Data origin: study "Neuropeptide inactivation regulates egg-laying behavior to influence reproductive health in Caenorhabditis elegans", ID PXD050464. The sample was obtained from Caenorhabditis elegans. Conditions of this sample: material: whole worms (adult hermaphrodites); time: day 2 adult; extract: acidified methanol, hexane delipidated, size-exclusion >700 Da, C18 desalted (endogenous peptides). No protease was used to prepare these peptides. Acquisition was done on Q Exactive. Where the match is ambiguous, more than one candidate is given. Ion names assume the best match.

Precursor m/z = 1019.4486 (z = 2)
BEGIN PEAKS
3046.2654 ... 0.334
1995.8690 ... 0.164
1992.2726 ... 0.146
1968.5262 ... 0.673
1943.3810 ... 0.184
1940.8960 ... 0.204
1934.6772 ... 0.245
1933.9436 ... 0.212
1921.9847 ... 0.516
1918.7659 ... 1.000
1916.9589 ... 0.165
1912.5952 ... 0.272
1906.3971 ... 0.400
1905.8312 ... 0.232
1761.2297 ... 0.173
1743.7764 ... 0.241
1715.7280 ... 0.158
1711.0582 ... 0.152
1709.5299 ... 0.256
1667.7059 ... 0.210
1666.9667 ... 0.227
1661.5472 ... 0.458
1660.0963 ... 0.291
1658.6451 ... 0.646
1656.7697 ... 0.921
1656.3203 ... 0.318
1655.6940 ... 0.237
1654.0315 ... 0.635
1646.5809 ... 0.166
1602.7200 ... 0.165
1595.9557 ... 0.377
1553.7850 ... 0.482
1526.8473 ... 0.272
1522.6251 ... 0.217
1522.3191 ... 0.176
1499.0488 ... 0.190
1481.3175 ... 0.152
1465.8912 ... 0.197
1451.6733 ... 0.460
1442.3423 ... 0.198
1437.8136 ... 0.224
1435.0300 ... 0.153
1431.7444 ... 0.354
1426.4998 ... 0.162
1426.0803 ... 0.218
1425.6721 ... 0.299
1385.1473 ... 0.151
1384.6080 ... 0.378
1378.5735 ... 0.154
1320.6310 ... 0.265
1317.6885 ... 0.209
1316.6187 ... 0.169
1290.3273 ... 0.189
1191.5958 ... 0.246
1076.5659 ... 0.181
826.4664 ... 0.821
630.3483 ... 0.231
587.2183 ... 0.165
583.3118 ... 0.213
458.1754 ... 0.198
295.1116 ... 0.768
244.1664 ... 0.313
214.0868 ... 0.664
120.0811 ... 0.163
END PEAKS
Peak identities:
244.1664,y2
630.3483,y6
826.4664,y8
1076.5659,y10
1191.5958,y11
1320.6310,y12
1451.6733,y13
1743.7764,y15
295.1116,b2
458.1754,b3
587.2183,b4
583.3118,PVSGEL internal
120.0811,immonium F
First choice: FM(+15.99)YEMEDSYPVSGELPK 0.99
Theoretical neutral mass: 2036.8747 Da; Error: +3.9 ppm; Bonds covered: 9 of 16; Protein match: Neuropeptide-Like Protein (nlp-50, Q20295); Location: 19-35; Neutral mass: 2036.883 Da